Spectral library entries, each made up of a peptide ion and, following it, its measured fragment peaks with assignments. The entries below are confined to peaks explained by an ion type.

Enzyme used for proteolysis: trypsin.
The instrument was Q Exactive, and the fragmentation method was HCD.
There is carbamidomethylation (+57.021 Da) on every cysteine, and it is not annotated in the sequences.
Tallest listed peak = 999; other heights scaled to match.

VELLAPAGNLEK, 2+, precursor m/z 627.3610
[1025.599,94] = y10
[912.514,164] = y9
[799.430,371] = y8
[781.418,29] = y8-18
[728.393,773] = y7
[711.368,37] = y7-17
[710.383,35] = y7-18
[631.340,49] = y6
[582.288,59] = int. PAGNLE
[560.305,78] = y5
[455.286,42] = b4
[453.246,67] = int. PAGNL
[427.291,27] = a4
[427.256,58] = int. ELLA
[400.219,35] = y8^2+
[389.239,28] = y3
[364.700,97] = y7^2+
[356.217,65] = int. ELL
[342.202,388] = b3
[340.162,75] = int. PAGN
[338.207,56] = int. ELL-18
[298.212,63] = int. LLA
[243.134,103] = int. EL
[240.134,32] = int. APA
[229.118,999] = b2
[228.134,33] = int. NL
[227.175,175] = int. LL
[226.118,28] = int. PAG
[215.139,71] = int. EL-28
[201.123,433] = a2
[199.180,160] = int. LL-28
[185.129,49] = int. LA
[169.097,48] = int. AP
[147.113,100] = y1
[141.102,47] = int. AP-28
[130.086,66] = y1-17
[129.102,209] = y1-18
[102.055,96] = imm E
[87.056,41] = imm N
Match probability: 99%

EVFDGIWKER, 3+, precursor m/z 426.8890
[903.467,66] = y7
[788.441,93] = y6
[731.418,17] = y5
[618.336,356] = y4
[601.309,20] = y4-17
[525.772,115] = y8^2+
[516.768,28] = y8-18^2+
[452.238,174] = y7^2+
[443.232,24] = y7-18^2+
[432.257,143] = y3
[394.724,178] = y6^2+
[366.213,26] = y5^2+
[350.850,19] = y8^3+
[320.124,129] = int. FDG
[315.181,20] = int. WK
[309.671,69] = y4^2+
[304.161,87] = y2
[301.159,22] = y4-17^2+
[286.139,25] = int. DGI
[263.102,95] = int. FD
[258.145,22] = int. KE
[240.134,15] = int. KE-18
[235.108,77] = int. FD-28
[229.119,16] = b2
[211.108,44] = b2-18
[201.123,181] = a2
[175.119,130] = y1
[173.056,12] = int. DG
[171.113,17] = int. GI
[159.092,119] = imm W
[158.092,10] = y1-17
[143.118,118] = int. GI-28
[120.081,999] = imm F
[112.087,11] = imm R-17
[102.055,62] = a1
Match probability: 99%

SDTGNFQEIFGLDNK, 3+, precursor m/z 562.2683
[935.482,110] = y8
[879.348,95] = b8
[862.326,81] = b8-17
[861.338,59] = b8-18
[806.440,147] = y7
[733.280,63] = b7-17
[693.357,633] = y6
[676.330,56] = y6-17
[622.246,123] = b6
[605.224,40] = b6-17
[604.236,82] = b6-18
[546.289,571] = y5
[529.261,38] = y5-17
[489.268,84] = y4
[475.179,117] = b5
[458.150,78] = b5-17
[457.169,71] = b5-18
[433.208,99] = int. FGLD
[420.187,60] = int. TGNF
[405.177,40] = int. FQE
[376.183,190] = y3
[359.156,57] = y3-17
[347.182,49] = y6^2+
[343.125,36] = b4-18
[318.182,50] = int. IFG
[304.114,56] = b3
[286.140,56] = int. GLD
[276.134,103] = int. FQ
[273.119,90] = int. TGN
[261.156,397] = y2
[258.108,83] = int. QE
[244.129,85] = y2-17
[229.118,47] = int. LD
[205.097,58] = int. FG
[203.066,194] = b2
[201.123,38] = int. LD-28
[175.071,122] = a2
[171.113,70] = int. GL
[147.113,85] = y1
[143.118,80] = int. GL-28
[131.082,50] = y2^2+
[129.102,260] = y1-18
[120.081,999] = imm F
Match probability: 99%